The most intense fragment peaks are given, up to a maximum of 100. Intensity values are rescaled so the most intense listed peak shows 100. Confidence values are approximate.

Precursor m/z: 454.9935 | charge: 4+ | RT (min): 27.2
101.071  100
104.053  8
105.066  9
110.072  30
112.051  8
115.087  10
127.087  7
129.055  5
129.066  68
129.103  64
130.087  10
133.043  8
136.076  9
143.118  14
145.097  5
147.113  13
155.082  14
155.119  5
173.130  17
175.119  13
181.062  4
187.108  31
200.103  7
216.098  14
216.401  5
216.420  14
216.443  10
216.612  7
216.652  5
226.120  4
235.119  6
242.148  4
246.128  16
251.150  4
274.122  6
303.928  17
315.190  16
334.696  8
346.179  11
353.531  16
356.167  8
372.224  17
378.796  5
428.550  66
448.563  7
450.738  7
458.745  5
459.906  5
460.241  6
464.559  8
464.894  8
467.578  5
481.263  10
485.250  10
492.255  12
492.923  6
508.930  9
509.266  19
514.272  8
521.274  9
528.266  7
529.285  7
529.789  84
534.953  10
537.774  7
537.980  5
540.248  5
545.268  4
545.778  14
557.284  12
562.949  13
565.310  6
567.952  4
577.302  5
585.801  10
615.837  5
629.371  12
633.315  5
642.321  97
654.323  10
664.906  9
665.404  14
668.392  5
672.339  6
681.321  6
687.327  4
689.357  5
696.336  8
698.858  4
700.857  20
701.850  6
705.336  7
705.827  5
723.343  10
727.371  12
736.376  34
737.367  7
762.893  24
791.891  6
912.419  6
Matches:
1. DVKPHNVMIDHQQKK: highly likely
Formula: C78H129N25O23S; Calculated mass: 1815.9414 Da; Precursor mass error: +1.9 ppm; Share of listed intensity explained: 26%; Bond coverage: 8 of 14; Protein: Casein kinase II subunit alpha' (Csnk2a2, O54833); Protein's organism: Mus musculus; Neutral mass: 1815.945 Da; Order taken from the database: D1-V2, M8-D10, H11-K14
Ions assigned: 101.071 immonium Q | 129.103 y1-H2O | 187.108 a2 | 110.072 immonium H | 509.266 b9-NH3^2+ | 147.113 y1 | 492.255 y12^3+ | 346.179 b6^2+ | 130.087 y1-NH3 | 534.953 y13^3+ | 104.053 immonium M | 334.696 y5^2+ | 514.272 y8^2+ | 450.738 parent-NH3^4+ | 460.241 y11^3+ 13C | 577.302 b5 | 459.906 y11^3+ | 668.392 y5 | 689.357 y11^2+

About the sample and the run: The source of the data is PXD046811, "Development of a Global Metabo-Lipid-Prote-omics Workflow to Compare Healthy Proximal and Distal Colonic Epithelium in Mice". The analysed material came from Mus musculus. Sample conditions: genotype: wild type; health: healthy. Protease for the digest: trypsin. Fragment spectra were generated by HCD and measured on Q Exactive HF-X.